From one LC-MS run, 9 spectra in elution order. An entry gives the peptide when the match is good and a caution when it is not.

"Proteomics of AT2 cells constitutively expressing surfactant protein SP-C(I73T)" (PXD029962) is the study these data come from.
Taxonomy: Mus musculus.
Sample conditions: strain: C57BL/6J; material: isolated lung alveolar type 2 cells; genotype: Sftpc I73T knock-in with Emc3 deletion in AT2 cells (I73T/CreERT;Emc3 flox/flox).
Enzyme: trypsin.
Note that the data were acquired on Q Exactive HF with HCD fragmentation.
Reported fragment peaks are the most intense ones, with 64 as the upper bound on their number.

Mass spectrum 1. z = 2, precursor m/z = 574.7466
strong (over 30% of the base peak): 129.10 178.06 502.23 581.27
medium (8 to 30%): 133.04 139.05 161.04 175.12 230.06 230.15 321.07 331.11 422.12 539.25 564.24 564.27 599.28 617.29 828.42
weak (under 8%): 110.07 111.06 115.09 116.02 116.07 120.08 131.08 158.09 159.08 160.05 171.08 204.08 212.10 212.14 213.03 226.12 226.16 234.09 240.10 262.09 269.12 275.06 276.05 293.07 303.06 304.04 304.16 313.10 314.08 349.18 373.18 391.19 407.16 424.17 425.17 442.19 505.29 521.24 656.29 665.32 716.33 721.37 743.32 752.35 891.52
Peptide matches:
* C[Carbamidomethyl]C[Carbamidomethyl]T[Dehydrated]KPESER | possible
* C[Carbamidomethyl]C[Carbamidomethyl]TKPE[Dehydrated]SER | unlikely
* C[Carbamidomethyl]C[Carbamidomethyl]TKPES[Dehydrated]ER | unlikely
Interpreted peaks for the first candidate:
m/z 133.04: a1
m/z 158.09: y1-NH3
m/z 175.12: y1
m/z 293.07: a2
m/z 303.06: b2-H2O
m/z 304.16: y2
m/z 321.07: b2
m/z 373.18: y3-H2O
m/z 391.19: y3
m/z 502.23: y4-H2O
m/z 599.28: y5-H2O
m/z 617.29: y5
m/z 828.42: y7

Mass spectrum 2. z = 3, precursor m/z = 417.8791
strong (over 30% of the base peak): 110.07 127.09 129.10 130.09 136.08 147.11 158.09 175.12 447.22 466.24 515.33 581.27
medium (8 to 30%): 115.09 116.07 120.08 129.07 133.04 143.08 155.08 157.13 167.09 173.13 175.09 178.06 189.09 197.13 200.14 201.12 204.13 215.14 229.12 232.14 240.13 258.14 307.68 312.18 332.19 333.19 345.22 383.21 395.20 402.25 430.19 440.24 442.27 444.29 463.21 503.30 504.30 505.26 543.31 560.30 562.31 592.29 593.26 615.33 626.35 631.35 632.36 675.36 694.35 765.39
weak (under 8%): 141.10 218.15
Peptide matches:
* KGDEYVIN[Deamidated]GQK | probable
Elemental formula: C54H86N14O20
Monoisotopic mass: 1250.6143 Da
Share of listed intensity explained: 21%
Bond coverage: 6 of 10
Taxon: Mus musculus
Stretches of unproven order: K1-E4, G9-Q10
Interpreted peaks:
m/z 129.10: y1-H2O
m/z 130.09: y1-NH3
m/z 136.08: Y immonium
m/z 147.11: y1
m/z 258.14: y2-NH3
m/z 332.19: y3
m/z 430.19: b4
m/z 447.22: y4
m/z 560.30: y5
m/z 593.26: b5

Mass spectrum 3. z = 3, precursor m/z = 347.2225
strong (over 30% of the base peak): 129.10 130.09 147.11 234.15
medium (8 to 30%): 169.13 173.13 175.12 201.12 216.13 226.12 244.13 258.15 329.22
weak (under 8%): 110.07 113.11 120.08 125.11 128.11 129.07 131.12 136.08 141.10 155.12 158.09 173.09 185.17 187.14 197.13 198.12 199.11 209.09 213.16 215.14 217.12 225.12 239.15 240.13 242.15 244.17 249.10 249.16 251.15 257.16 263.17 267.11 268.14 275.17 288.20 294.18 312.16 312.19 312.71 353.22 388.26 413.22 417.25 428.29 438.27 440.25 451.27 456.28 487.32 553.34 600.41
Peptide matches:
* PVDKIVLQK | confident
Elemental formula: C48H86N12O13
Monoisotopic mass: 1038.6437 Da
Share of listed intensity explained: 44%
Bond coverage: 7 of 8
Taxon: Mus musculus
Stretches of unproven order: P1-V2
Interpreted peaks:
m/z 129.10: y1-H2O
m/z 130.09: y1-NH3
m/z 147.11: y1
m/z 169.13: a2
m/z 197.13: b2
m/z 244.17: y4++
m/z 257.16: y2-H2O
m/z 258.15: y2-NH3
m/z 275.17: y2
m/z 312.16: b3
m/z 388.26: y3
m/z 438.27: b8-H2O++
m/z 440.25: b4
m/z 456.28: internal VDKI
m/z 487.32: y4
m/z 553.34: b5
m/z 600.41: y5

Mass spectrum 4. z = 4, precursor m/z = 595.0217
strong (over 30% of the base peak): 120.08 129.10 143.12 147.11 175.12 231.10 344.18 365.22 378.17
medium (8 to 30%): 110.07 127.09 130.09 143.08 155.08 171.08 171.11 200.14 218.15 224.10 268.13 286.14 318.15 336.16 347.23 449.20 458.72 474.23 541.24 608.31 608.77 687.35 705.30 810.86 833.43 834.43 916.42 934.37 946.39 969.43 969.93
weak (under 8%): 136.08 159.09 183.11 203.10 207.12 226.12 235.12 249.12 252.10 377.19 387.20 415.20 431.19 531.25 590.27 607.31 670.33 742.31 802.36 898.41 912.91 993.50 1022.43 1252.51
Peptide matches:
* GLDGPP[Oxidation]GFP[Oxidation]GPHGQDGGDGRP[Oxidation]GER | unlikely
Interpreted peaks:
m/z 110.07: H immonium
m/z 120.08: F immonium
m/z 127.09: internal GP-CO
m/z 143.08: internal P[Oxidation]G-CO
m/z 143.12: a2
m/z 155.08: internal GP
m/z 171.08: internal P[Oxidation]G
m/z 171.11: b2
m/z 175.12: y1
m/z 207.12: internal PH-CO
m/z 235.12: internal PH
m/z 268.13: y7+++
m/z 286.14: b3
m/z 318.15: internal P[Oxidation]GF
m/z 344.18: y6++
m/z 415.20: internal PP[Oxidation]GF
m/z 431.19: internal P[Oxidation]GFP[Oxidation]
m/z 458.72: y9++
m/z 474.23: y4
m/z 590.27: internal P[Oxidation]GPHGQ
m/z 608.77: y12++
m/z 670.33: y6-NH3
m/z 687.35: y6
m/z 810.86: y16++
m/z 898.41: y9-H2O
m/z 912.91: y18++
m/z 916.42: y9
m/z 969.43: y19++
m/z 969.93: y19++ isotope

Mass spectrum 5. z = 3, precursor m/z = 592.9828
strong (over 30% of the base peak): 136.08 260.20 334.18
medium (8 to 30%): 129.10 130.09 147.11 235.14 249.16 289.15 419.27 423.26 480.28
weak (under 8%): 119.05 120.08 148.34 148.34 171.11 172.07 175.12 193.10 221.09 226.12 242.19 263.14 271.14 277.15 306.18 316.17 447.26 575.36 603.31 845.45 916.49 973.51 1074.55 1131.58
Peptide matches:
* VYVGNLGTGAGK[Carbamidomethyl]GELER | likely
Interpreted peaks:
m/z 136.08: Y immonium
m/z 175.12: y1
m/z 235.14: a2
m/z 263.14: b2
m/z 271.14: internal VGN
m/z 603.31: y5
m/z 845.45: y7
m/z 916.49: y8
m/z 973.51: y9
m/z 1074.55: y10
m/z 1131.58: y11

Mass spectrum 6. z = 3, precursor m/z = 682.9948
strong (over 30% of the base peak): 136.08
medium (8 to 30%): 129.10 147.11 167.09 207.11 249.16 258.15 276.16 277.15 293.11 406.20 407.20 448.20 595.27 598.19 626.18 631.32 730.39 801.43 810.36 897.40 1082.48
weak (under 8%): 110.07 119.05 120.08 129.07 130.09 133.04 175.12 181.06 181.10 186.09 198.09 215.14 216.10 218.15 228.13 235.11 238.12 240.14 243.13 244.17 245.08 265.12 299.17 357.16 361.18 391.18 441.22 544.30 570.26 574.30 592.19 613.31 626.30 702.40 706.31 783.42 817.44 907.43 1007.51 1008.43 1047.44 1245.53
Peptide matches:
* KC[Carbamidomethyl]TIAGVAYGQSSQFGDEK selected as M+1 | confident
Elemental formula: C87H136N24O31S
Monoisotopic mass: 2044.9524 Da
Share of listed intensity explained: 65%
Bond coverage: 12 of 18
Stretches of unproven order: K1-A5, G10-Q11, S13-Q14
Interpreted peaks:
m/z 120.08: F immonium
m/z 129.07: internal AG
m/z 129.10: y1-H2O
m/z 130.09: y1-NH3
m/z 133.04: C(cam) immonium
m/z 136.08: Y immonium
m/z 147.11: y1
m/z 186.09: internal GQ
m/z 198.09: internal QS-H2O
m/z 207.11: internal AY-CO
m/z 215.14: internal TI
m/z 216.10: internal QS
m/z 228.13: internal AGV
m/z 235.11: internal AY
m/z 243.13: b4-H2O++
m/z 245.08: internal DE
m/z 258.15: y2-H2O
m/z 276.16: y2
m/z 299.17: internal AGVA
m/z 391.18: y3
m/z 448.20: y4
m/z 574.30: b5
m/z 595.27: y5
m/z 613.31: b6-H2O
m/z 631.32: b6
m/z 702.40: a7
m/z 706.31: y6-NH3
m/z 730.39: b7
m/z 783.42: b8-H2O
m/z 801.43: b8
m/z 810.36: y7
m/z 897.40: y8
m/z 1008.43: y9-NH3
m/z 1082.48: y10
m/z 1245.53: y11

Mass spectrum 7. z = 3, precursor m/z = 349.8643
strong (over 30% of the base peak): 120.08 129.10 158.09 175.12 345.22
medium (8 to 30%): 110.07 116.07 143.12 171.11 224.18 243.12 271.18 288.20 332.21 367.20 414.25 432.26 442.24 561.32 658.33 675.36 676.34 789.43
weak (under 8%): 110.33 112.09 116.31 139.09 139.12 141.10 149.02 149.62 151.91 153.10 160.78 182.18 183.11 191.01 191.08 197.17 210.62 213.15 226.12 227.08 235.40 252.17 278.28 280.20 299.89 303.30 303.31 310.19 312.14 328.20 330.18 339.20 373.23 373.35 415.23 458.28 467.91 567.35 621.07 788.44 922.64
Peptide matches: not identified

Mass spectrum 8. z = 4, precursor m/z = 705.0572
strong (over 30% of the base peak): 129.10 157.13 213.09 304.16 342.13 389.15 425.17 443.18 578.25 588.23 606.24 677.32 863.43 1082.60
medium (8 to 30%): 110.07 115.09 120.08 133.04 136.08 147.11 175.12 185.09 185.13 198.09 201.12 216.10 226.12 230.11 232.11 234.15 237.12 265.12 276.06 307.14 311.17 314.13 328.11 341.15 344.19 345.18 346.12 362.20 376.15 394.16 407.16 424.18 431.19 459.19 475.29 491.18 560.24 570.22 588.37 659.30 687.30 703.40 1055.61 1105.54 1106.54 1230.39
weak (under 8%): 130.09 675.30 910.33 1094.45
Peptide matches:
* AIC[Carbamidomethyl]C[Carbamidomethyl]SDHLHC[Carbamidomethyl]C[Carbamidomethyl]PQDTVC[Carbamidomethyl]DLIQSK | probable
Elemental formula: C112H181N35O40S5
Monoisotopic mass: 2816.1809 Da
Share of listed intensity explained: 21%
Bond coverage: 9 of 22
Taxon: Mus musculus
Stretches of unproven order: A1-I2, C3-H9, C10-V16
Interpreted peaks:
m/z 110.07: H immonium
m/z 129.10: y1-H2O
m/z 130.09: y1-NH3
m/z 133.04: C(cam) immonium
m/z 147.11: y1
m/z 157.13: a2
m/z 185.13: b2
m/z 234.15: y2
m/z 344.19: y3-H2O
m/z 345.18: y3-NH3
m/z 362.20: y3
m/z 475.29: y4
m/z 588.37: y5
m/z 703.40: y6
m/z 863.43: y7
m/z 1094.45: b9

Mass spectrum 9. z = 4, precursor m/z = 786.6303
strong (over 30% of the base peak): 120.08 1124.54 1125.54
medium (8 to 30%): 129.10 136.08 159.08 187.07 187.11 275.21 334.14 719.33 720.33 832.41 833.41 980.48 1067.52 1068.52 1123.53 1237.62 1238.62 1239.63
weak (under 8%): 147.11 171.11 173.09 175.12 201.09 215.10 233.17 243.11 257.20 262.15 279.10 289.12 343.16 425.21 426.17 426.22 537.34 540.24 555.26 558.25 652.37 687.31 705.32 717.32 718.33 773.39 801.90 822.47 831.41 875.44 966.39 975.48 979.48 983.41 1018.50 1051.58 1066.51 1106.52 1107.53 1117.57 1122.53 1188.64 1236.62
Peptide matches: no reliable match